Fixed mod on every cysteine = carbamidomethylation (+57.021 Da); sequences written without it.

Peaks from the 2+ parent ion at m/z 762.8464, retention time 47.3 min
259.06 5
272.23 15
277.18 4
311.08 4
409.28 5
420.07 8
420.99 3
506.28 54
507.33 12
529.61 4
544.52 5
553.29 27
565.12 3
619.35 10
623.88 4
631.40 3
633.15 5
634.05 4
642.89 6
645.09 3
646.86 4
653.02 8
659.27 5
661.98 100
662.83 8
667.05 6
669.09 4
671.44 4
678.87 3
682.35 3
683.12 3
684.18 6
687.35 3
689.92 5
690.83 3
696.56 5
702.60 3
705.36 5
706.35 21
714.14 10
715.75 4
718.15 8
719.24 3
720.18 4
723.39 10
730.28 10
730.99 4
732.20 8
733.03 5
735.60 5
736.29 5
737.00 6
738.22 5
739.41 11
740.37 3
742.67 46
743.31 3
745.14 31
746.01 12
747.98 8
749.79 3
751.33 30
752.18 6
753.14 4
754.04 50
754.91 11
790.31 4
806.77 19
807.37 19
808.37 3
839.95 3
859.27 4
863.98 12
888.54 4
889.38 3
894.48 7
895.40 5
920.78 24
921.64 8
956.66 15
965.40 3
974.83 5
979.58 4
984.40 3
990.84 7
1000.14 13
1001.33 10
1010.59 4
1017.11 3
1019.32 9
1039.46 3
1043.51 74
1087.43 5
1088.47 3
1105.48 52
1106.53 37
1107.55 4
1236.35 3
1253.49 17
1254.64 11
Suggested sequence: SDGCPNSTSLPHPR - high, 99%
PTMs: only the fixed ones
Calculated monoisotopic mass: 1523.6787 Da
Explained intensity: 44%
Cleavages seen: 9 of 13
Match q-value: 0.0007
Species: Mus musculus
Measured neutral mass: 1523.678 Da
Peak assignments: {"y12^2": 661.98, "y4": 506.28, "y10": 1105.48, "parent-H2O^2": 754.04, "y10 M+1": 1106.53, "y10^2": 553.29, "y6": 706.35, "y7": 807.37, "b12": 1253.49, "y2": 272.23, "y4 M+1": 507.33, "b12 M+1": 1254.64, "y5": 619.35, "b10": 1019.32, "y12-H2O^2": 653.02, "b4": 420.07, "b7": 718.15, "y8": 894.48, "y8 M+1": 895.40, "y3": 409.28, "y7 M+1": 808.37, "b7 M+1": 719.24, "b4 M+1": 420.99}

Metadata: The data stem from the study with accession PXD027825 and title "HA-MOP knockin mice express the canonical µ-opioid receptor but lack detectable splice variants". The sample was obtained from Mus musculus. Sample conditions: material: brain HA immunoprecipitate, HA-MOP gel band; genotype: HA-MOP knock-in (HA-tagged Oprm1); treatment: morphine; dose: 30 mg/kg i.p; time: 30 min; extract: anti-HA immunoprecipitation, in-gel tryptic digest. Digestion enzyme: trypsin. Measured on LTQ Orbitrap Velos (CID). Fragment m/z values are accurate only to about 0.5.